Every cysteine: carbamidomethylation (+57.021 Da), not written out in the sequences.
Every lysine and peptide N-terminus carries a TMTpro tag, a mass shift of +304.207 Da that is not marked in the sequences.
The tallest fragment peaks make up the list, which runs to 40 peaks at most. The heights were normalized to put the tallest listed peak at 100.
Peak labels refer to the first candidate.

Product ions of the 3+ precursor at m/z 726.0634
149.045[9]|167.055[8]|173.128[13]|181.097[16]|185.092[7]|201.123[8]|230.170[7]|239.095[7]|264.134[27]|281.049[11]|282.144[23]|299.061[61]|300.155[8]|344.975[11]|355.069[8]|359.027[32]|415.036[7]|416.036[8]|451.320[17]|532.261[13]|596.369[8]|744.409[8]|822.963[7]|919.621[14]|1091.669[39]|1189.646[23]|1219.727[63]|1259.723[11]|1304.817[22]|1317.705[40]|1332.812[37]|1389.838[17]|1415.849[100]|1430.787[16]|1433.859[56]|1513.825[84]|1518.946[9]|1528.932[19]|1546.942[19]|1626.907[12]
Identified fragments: 532.261 [y5] | 1189.646 [b5] | 1317.705 [b6 +Q] | 1430.787 [b7 +I] | 822.963 [b9^2 +TL] | 919.621 [b3-98] | 1091.669 [b5-98] | 1219.727 [b6-98] | 1332.812 [b7-98] | 1433.859 [b8-98] | 1513.825 [b8-18] | 1546.942 [b9-98] | 1626.907 [b9-18] | 173.128 [int(TV-28)] | 201.123 [int(TV)] | 282.144 [int(PTT-18)] | 300.155 [int(PTT)]
First choice: KLS[+79.9663]GDQITLPTTVD, probability 90%
Chemical formula: C80[13C]14H161N18[15N]4O33P | Precursor mass error: -0.1 ppm | Cleavages seen: 4 of 13 | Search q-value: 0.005 | From protein: Receptor-binding cancer antigen expressed on SiSo cells (Ebag9, Q9D0V7) | Taxon: Mus musculus | Precursor neutral mass: 2175.168 Da

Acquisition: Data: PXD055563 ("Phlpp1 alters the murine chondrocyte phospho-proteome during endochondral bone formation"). Taxonomy: Mus musculus. Experimental condition: material: chondrocytes; extract: phosphopeptide enriched (Fe-NTA); fraction: 12. Proteolysis: trypsin. The mass spectrometer was Orbitrap Fusion Lumos.